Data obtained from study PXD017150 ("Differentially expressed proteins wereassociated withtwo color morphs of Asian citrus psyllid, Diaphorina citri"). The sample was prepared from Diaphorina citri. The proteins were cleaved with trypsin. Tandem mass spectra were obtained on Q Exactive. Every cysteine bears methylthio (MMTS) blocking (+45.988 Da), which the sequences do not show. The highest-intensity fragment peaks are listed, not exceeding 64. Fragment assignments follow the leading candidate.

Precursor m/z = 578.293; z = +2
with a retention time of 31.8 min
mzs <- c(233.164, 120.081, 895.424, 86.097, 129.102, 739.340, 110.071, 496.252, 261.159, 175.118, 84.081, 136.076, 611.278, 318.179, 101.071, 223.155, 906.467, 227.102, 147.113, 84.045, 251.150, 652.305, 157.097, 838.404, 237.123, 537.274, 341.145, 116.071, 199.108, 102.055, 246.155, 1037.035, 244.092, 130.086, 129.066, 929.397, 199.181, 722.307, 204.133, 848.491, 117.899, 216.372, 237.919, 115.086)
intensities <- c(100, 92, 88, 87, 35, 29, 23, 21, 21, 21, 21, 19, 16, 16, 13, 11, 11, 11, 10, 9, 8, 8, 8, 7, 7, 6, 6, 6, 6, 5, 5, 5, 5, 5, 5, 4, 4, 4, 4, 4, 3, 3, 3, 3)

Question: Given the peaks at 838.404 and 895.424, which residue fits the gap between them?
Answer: With a residue mass of 57.021, glycine (G) matches the gap of 57.020.

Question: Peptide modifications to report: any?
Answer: No, none.

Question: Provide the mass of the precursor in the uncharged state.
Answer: The m/z less the proton mass (1.00728), all multiplied by 2, is 1154.571 Da.

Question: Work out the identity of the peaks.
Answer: y1 +R = 175.118, y4 +SAY = 496.252, y5 +D = 611.278, y6 +Q = 739.340, y7 +V = 838.404, y8 +G = 895.424, b2 +FI = 261.159, b3 +G = 318.179, y6-NH3 = 722.307, a2 = 233.164, internal GV-CO = 129.102, internal GV = 157.097, internal QD = 244.092, immonium Q-NH3 = 84.045, immonium L/I = 86.097, immonium Q = 101.071, immonium F = 120.081, immonium Y = 136.076

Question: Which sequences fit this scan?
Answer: FIGVQDSAYR [very strong]